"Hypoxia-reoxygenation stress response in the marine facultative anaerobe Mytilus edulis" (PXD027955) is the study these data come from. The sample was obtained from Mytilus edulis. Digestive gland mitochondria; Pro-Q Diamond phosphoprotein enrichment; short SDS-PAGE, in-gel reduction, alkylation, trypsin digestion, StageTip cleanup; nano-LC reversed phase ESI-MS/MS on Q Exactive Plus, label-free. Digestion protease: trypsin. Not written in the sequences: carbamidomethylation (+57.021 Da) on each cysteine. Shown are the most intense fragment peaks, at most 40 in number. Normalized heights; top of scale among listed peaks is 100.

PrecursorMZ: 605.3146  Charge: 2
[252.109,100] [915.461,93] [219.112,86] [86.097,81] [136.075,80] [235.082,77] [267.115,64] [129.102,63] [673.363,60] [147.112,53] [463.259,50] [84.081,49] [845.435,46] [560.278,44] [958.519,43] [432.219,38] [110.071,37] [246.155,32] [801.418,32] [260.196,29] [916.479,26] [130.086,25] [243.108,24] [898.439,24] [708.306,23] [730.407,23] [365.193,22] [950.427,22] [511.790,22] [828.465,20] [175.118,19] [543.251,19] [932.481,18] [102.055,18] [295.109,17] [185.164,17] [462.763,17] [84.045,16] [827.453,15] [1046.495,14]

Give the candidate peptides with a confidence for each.
NHIDGNGIEIK
Estimated confidence: 99%

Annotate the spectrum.
y1 = 147.11; y2 = 260.20; y7 = 730.41; y8 = 845.44; y9 = 958.52; b2 = 252.11; b3 = 365.19; b7 = 708.31; b9 = 950.43; y1-H2O = 129.10; y1-NH3 = 130.09; b2-NH3 = 235.08; b10-NH3 = 1046.50; immonium E-H2O = 84.05; immonium K-NH3 = 84.08; immonium L/I = 86.10; immonium E = 102.06; immonium H = 110.07
Probable second peptide in the scan: YMNQLQGEAR, charge 2, m/z 605.29; its peaks: y1 = 175.12; y2 = 246.16; b2 = 295.11; y4 = 432.22; y5 = 560.28; y6 = 673.36; y7 = 801.42; y8 = 915.46